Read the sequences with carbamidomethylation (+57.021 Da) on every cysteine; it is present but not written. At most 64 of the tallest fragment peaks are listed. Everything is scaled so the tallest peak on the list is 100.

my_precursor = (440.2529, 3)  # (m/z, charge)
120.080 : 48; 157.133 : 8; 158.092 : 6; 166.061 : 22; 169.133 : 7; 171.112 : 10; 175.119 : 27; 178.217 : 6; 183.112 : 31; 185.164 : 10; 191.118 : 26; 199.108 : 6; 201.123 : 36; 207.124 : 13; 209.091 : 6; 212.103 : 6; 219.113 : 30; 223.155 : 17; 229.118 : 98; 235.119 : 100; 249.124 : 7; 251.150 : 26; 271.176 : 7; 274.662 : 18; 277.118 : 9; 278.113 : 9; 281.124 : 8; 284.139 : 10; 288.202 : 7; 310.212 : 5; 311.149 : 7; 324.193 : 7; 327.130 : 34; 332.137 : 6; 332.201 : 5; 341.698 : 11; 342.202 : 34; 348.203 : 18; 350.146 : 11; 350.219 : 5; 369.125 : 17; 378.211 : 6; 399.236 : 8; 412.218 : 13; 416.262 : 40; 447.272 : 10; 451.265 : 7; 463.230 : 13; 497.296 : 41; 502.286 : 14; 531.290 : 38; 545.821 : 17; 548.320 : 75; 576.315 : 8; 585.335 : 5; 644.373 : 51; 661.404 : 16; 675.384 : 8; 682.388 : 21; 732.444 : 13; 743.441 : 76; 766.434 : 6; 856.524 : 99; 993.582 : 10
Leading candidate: LDPHLVLDQLR 99%
Calculated monoisotopic mass: 1317.7405 Da
Assignments: 175.119 -> y1; 288.202 -> y2; 416.262 -> y3; 531.290 -> y4; 644.373 -> y5; 743.441 -> y6; 856.524 -> y7; 993.582 -> y8; 497.296 -> y8++; 545.821 -> y9++; 229.118 -> b2; 463.230 -> b4; 576.315 -> b5; 675.384 -> b6; 158.092 -> y1-NH3; 271.176 -> y2-NH3; 399.236 -> y3-NH3; 201.123 -> a2; 548.320 -> a5; 207.124 -> internal PH-CO; 223.155 -> internal HL-CO; 235.119 -> internal PH; 251.150 -> internal HL; 348.203 -> internal PHL; 350.146 -> internal DPH; 350.219 -> internal HLV; 447.272 -> internal PHLV

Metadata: Organism of origin: Homo sapiens. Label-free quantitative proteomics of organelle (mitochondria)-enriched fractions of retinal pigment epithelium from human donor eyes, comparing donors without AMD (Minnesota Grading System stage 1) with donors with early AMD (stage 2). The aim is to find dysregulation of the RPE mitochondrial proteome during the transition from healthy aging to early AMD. The peptides come from proteins digested with trypsin. Mass spectrometer: Orbitrap Fusion Lumos.